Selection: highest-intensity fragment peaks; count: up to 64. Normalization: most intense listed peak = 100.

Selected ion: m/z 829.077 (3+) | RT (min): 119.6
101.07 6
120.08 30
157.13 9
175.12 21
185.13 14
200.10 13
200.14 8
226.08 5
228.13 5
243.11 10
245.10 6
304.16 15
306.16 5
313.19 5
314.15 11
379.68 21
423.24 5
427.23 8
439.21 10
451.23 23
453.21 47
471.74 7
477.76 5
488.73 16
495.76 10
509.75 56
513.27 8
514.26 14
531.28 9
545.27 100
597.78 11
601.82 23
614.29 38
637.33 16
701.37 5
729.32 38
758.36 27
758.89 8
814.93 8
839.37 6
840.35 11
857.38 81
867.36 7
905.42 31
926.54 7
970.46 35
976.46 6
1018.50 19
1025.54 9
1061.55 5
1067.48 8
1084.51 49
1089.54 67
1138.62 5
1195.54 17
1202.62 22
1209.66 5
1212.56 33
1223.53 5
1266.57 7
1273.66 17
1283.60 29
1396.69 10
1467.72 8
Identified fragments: 175.12 (y(1)), 304.16 (y(2)), 451.23 (y(3)), 614.29 (y(4)), 729.32 (y(5)), 857.38 (y(6)), 970.46 (y(7)), 1084.51 (y(8)), 1212.56 (y(9)), 1283.60 (y(10)), 1396.69 (y(11)), 1467.72 (y(12)), 514.26 (b(4)), 306.16 (b(5)²⁺), 379.68 (b(6)²⁺), 905.42 (b(7)), 453.21 (b(7)²⁺), 1018.50 (b(8)), 509.75 (b(8)²⁺), 1089.54 (b(9)), 545.27 (b(9)²⁺), 1202.62 (b(10)), 601.82 (b(10)²⁺), 1273.66 (b(11)), 637.33 (b(11)²⁺), 701.37 (b(12)²⁺), 814.93 (b(14)²⁺), 839.37 (y(6)-H2O), 840.35 (y(6)-NH3), 1067.48 (y(8)-NH3), 1195.54 (y(9)-NH3), 597.78 (y(9)-H2O²⁺), 1266.57 (y(10)-NH3), 1025.54 (b(9)-CH4SO), 1138.62 (b(10)-CH4SO), 1209.66 (b(11)-CH4SO), 1061.55 (a(9)), 157.13 (int. LA-CO), 185.13 (int. LA), 200.10 (int. AQ), 200.14 (int. NI-CO), 228.13 (int. NI), 243.11 (int. QN), 245.10 (int. PM[+15.9949]), 313.19 (int. LAQ), 314.15 (int. AQN), 427.23 (int. LAQN), 101.07 (imm Q), 120.08 (imm F)
Peptide candidates: {"LRDEPM[+15.9949]FLALAQNIQDYFER": "99%"}
Share of listed intensity explained: 89%; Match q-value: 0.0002; Observed mass: 2484.209 Da; Residues whose order the peaks leave open: L1-E4

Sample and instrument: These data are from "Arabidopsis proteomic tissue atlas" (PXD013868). The sample derives from Arabidopsis thaliana. Recorded for this sample: strain: Columbia-0; genotype: wild type. The peptides come from proteins digested with trypsin. Which instrument and fragmentation? Q Exactive HF and HCD.